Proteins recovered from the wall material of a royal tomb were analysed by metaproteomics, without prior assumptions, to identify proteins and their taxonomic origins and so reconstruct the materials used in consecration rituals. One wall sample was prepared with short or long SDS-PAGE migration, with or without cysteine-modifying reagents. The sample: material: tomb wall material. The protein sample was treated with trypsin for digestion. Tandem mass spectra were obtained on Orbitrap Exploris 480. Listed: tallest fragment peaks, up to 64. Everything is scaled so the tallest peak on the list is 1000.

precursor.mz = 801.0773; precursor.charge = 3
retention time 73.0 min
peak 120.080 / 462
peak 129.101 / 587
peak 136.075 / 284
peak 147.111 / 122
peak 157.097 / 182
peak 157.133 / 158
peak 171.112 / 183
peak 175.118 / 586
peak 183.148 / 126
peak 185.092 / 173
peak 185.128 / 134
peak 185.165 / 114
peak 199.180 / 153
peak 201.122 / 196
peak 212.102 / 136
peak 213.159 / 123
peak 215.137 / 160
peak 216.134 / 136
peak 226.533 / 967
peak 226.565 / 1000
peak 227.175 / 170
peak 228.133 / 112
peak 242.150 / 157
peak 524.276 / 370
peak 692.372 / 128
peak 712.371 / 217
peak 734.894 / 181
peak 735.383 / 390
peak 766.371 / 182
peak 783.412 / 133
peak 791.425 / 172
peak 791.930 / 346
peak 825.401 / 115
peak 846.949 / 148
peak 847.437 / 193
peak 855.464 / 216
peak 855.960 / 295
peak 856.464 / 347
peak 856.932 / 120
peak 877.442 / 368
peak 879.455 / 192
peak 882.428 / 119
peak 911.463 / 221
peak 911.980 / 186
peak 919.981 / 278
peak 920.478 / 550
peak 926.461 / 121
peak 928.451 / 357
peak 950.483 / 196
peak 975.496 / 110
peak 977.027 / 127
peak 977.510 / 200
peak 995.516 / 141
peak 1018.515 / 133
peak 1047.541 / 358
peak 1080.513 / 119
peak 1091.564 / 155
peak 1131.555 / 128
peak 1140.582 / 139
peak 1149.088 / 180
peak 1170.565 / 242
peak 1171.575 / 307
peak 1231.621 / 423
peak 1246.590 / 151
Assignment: ALAHYGVTDLEPSPALEEAVYR
Chance of being right: 0.90
Formula: C108H165N27O35 | Calculated mass: 2400.1961 Da | Precursor error: +5.8 ppm | Backbone bonds with an ion: 9 of 21 | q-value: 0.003 | Residues the ladder does not order: A1-L2, A3-V7, T8-D9, L10-E11, P12-S13, E17-Y21
Marked peaks:
- 136.075: immonium Y
- 157.133: a2
- 175.118: y1
- 185.128: b2
- 524.276: y9^2
- 712.371: b7
- 766.371: y6
- 879.455: y7
- 928.451: b9
- 950.483: y8
- 1047.541: y9
- 1170.565: b11
- 1171.575: b11 iso1
- 1231.621: y11